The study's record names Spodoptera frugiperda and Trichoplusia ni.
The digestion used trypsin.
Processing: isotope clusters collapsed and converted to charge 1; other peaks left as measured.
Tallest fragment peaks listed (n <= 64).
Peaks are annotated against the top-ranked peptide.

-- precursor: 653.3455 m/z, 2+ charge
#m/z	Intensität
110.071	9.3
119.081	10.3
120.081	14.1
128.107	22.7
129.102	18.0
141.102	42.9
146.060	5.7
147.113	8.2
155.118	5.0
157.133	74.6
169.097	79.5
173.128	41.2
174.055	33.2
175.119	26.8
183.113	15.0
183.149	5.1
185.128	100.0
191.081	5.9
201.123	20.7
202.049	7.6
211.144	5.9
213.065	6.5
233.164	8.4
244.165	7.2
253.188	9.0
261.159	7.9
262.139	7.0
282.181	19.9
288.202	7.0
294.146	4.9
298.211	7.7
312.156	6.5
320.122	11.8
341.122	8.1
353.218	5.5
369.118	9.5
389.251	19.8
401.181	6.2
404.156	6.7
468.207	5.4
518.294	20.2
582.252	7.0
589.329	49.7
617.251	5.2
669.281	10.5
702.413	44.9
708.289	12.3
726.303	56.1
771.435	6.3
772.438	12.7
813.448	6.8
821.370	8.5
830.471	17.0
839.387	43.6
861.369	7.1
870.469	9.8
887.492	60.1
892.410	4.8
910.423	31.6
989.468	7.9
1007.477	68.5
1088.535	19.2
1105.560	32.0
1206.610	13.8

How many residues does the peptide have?
Peptide length = 11 residues.

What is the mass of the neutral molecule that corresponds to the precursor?
(m/z − 1.00728) × 2 = 1304.676 Da.

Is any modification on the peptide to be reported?
Yes, as follows: dioxidation on W3.

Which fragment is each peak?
{"175.12": "y1 +R", "288.20": "y2 +L", "389.25": "y3 +T", "518.29": "y4 +E", "589.33": "y5 +A", "702.41": "y6 +L", "830.47": "y7 +Q", "887.49": "y8 +G", "1105.56": "y9 +W(diox)", "1206.61": "y10 +T", "201.12": "b2 +VT", "813.45": "y7-17", "870.47": "y8-17", "1088.54": "y9-17", "183.11": "b2-18", "401.18": "b3-18", "173.13": "a2", "404.16": "W(diox)GQ internal"}

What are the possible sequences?
VTW(diox)GQLAETLR
How sure: probable

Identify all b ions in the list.
b2.